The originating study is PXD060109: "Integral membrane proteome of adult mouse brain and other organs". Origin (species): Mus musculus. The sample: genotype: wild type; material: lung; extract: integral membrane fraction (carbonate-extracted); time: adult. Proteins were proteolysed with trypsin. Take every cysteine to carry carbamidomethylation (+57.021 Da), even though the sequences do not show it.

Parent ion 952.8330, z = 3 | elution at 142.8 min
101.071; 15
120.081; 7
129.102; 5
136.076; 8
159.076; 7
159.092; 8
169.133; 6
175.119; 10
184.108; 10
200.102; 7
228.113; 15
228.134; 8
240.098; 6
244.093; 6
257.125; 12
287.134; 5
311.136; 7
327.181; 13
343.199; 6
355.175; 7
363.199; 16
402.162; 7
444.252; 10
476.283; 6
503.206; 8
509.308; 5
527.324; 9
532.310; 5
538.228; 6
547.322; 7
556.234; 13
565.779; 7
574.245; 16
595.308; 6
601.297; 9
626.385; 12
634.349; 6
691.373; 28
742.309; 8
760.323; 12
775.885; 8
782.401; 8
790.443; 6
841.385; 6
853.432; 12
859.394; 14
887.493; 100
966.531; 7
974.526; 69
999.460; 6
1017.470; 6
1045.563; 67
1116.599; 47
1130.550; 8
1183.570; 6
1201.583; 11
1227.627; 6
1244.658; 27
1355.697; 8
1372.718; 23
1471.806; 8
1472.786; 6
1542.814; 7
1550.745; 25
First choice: SAQDTAWVSALALAVQQAASPVGSALSTR (0.99)
Modified residues: none
Calculated mass: 2855.4777 Da
Share of listed intensity explained: 75%
Bonds covered: 24 of 28
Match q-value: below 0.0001
Measured neutral mass: 2855.477 Da
Residues the ladder does not order: S1-A2, S9-A10, A14-V15, S27-T28
Fragment assignments:
175.119 → y1 +R
363.199 → y3 +ST
476.283 → y4 +L
547.322 → y5 +A
634.349 → y6 +S
691.373 → y7 +G
790.443 → y8 +V
887.493 → y9 +P
444.252 → y9^2
974.526 → y10 +S
1045.563 → y11 +A
1116.599 → y12 +A
1244.658 → y13 +Q
1372.718 → y14 +Q
1542.814 → y16 +AV
159.076 → b2 +SA
287.134 → b3 +Q
402.162 → b4 +D
503.206 → b5 +T
574.245 → b6 +A
760.323 → b7 +W
859.394 → b8 +V
1017.470 → b10 +SA
1130.550 → b11 +L
1201.583 → b12 +A
1227.627 → y13-17
1355.697 → y14-17
556.234 → b6-18
742.309 → b7-18
841.385 → b8-18
999.460 → b10-18
1183.570 → b12-18
200.102 → int. AQ
228.134 → int. VQ
244.093 → int. QD
257.125 → int. QQ
343.199 → int. SALA
101.071 → Q immonium
159.092 → W immonium